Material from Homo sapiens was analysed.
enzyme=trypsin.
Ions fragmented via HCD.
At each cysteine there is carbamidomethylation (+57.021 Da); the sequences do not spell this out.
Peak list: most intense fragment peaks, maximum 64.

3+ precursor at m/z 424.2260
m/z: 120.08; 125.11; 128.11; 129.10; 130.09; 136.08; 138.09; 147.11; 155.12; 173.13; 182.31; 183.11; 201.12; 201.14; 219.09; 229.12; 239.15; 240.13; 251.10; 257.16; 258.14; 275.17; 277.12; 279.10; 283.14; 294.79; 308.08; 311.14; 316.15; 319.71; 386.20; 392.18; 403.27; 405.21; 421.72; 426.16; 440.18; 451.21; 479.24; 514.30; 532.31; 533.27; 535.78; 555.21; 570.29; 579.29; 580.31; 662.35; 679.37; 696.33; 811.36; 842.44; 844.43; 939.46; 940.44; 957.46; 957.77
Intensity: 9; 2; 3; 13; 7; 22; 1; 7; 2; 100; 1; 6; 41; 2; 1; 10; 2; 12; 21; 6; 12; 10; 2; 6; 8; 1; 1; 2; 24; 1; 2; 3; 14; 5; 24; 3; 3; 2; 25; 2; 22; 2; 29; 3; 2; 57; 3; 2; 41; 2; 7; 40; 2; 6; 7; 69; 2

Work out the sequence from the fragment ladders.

The precursor at m/z 424.2260 with charge 3+ has a neutral mass of 1269.656 Da.

y series, read from the C-terminus, starting from water plus a proton (19.018):
y1 147.11: +128.09 = K
y2 275.17: +128.06 = Q
y3 403.27: +128.10 = K
y4 532.31: +129.04 = E
y5 679.37: +147.06 = F
y6 842.44: +163.07 = Y
y7 957.46: +115.02 = D
Last y ion to whole peptide (MH+): 313.20 = a stretch that the mass alone does not identify

Combined: <313.20>DYFEKQK. These steps give only the mass of each gap.

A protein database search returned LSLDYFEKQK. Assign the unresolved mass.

The gap of 313.20 is LSL, calculated 313.200.
Its calculated mass is 1269.661 Da, and the precursor gives 1269.656.

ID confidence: near certain, 99%
Interpreted peaks: immonium F 120.08 | y1-H2O 129.10 | y1-NH3 130.09 | immonium Y 136.08 | y2^2 138.09 | y1 147.11 | a2 173.13 | b2-H2O 183.11 | b2 201.12 | internal-LD 229.12 | internal-DY-CO 251.10 | y2-H2O 257.16 | y2-NH3 258.14 | y2 275.17 | internal-FE 277.12 | internal-DY 279.10 | internal-YF-CO 283.14 | internal-YF 311.14 | internal-SLD 316.15 | internal-EKQ 386.20 | internal-LDY 392.18 | y3 403.27 | internal-FEK 405.21 | y6^2 421.72 | internal-YFE 440.18 | y7^2 479.24 | y4-H2O 514.30 | y4 532.31 | y8^2 535.78 | internal-DYFE 555.21 | y9-H2O^2 570.29 | y9^2 579.29 | y5-NH3 662.35 | y5 679.37 | y6 842.44 | y7-H2O 939.46 | y7-NH3 940.44 | y7 957.46